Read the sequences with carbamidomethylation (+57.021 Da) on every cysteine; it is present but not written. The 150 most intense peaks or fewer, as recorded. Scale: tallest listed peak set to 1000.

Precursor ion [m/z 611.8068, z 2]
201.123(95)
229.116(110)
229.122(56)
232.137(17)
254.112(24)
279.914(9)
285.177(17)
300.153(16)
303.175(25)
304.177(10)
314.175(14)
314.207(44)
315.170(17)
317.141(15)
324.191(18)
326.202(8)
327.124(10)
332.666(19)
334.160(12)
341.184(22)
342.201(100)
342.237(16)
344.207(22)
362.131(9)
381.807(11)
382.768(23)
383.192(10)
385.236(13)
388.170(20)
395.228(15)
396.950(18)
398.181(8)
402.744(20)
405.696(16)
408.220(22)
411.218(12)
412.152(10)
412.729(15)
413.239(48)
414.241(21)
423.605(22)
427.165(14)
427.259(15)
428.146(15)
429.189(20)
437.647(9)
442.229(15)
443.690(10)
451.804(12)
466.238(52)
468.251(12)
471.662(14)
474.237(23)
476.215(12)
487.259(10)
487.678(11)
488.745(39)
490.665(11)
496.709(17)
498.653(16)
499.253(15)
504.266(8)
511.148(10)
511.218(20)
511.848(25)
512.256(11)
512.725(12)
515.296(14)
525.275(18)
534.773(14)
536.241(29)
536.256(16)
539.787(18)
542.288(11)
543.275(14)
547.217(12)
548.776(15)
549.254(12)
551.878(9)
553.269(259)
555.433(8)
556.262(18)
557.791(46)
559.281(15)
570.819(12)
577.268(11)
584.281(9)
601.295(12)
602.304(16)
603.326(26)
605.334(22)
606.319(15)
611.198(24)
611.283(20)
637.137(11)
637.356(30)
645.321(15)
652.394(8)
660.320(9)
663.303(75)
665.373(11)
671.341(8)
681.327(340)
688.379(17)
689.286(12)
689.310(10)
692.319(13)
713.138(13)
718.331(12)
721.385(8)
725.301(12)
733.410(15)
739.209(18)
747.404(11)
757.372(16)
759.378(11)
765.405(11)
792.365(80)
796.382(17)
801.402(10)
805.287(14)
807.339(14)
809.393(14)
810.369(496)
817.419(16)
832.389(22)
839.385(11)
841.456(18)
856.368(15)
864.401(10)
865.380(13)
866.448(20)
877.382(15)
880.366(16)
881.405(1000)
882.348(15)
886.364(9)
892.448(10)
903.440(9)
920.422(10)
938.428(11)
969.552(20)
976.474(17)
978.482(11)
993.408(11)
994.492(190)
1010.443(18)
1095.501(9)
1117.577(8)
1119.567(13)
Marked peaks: 232.14 y2+, 303.18 y3+, 466.24 y4+, 553.27 y5+, 681.33 y6+, 810.37 y7+, 881.41 y8+, 994.49 y9+, 229.12 b2+, 342.20 b3+, 413.24 b4+, 542.29 b5+, 757.37 b7+, 920.42 b8+, 536.24 y5-NH3+, 792.37 y7-H2O+, 976.47 y9-H2O+, 488.75 y9-H2O++, 324.19 b3-H2O+, 395.23 b4-H2O+, 201.12 a2+, 314.21 a3+, 442.23 internal LAEQ, 304.18 y3+ isotope, 414.24 b4+ isotope
First choice: DLLAEQSYAGR
Match probability: 99%
PTMs: none | Theoretical neutral mass: 1221.5990 Da | Bonds covered: 8 of 10 | Precursor neutral mass: 1221.599 Da | Order taken from the database: D1-L2, G10-R11

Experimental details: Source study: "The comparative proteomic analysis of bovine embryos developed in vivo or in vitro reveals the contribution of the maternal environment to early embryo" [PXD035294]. The sample is from Bos taurus. The study compares the proteome of bovine embryos developed in vivo (recovered from superovulated, inseminated donors) with embryos produced in vitro, to assess the maternal contribution to early development. Pools of 4 grade-1 embryos at five stages (4-6 cell, 8-12 cell, morula, compact morula, blastocyst) were analysed by label-free quantitative nanoLC-MS/MS, with 3-4 pools per origin and stage. Sample conditions: material: pool of 4 embryos; time: 8-12 cell stage. Peptides were generated by digestion with trypsin. The data come from timsTOF.